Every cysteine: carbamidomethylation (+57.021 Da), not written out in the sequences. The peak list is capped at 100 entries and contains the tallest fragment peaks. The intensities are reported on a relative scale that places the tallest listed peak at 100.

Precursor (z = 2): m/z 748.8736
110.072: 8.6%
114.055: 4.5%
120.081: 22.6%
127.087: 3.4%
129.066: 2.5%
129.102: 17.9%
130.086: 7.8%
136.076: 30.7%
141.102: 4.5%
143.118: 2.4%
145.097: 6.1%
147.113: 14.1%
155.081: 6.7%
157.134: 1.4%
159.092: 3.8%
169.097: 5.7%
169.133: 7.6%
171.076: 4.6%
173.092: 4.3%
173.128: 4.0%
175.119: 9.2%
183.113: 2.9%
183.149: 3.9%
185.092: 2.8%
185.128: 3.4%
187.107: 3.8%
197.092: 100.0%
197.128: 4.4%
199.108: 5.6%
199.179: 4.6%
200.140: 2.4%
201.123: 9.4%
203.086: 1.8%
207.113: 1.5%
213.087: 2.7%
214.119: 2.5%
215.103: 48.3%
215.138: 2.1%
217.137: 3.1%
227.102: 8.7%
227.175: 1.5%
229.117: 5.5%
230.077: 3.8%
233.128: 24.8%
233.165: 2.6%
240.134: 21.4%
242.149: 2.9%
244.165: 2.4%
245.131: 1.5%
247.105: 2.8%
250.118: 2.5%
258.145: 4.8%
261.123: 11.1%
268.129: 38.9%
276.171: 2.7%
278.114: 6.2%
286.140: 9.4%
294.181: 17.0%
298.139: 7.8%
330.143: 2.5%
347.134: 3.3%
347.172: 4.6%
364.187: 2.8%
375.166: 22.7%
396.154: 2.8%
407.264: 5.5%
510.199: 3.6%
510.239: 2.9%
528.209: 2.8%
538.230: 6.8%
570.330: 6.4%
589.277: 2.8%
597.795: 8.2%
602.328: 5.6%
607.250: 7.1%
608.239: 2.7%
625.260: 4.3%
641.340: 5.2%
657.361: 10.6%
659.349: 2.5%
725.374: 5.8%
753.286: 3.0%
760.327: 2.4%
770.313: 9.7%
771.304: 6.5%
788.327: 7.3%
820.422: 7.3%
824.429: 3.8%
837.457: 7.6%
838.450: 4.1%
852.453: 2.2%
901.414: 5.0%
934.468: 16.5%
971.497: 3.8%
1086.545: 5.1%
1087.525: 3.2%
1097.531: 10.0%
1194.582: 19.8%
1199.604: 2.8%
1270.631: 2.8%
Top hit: PEALDFVGVHQER
Certainty: 40%
What each peak is:
| m/z | ion |
|---|---|
| 110.072 | immonium H |
| 120.081 | immonium F |
| 175.119 | y1 |
| 199.108 | a2 |
| 227.102 | b2 |
| 298.139 | b3 |
| 725.374 | y6 |
| 824.429 | y7 |
| 971.497 | y8 |
| 1086.545 | y9 |
| 1199.604 | y10 |
| 1270.631 | y11 |

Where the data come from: Biological source: Homo sapiens. Recorded for this sample: strain: HBLAK; material: cultured cells; genotype: empty vector control; health: benign urothelial; medium: CnT-Prime epithelial culture medium. Digestion of the proteins employed trypsin. The measurements used Q Exactive as the mass spectrometer and HCD for fragmentation.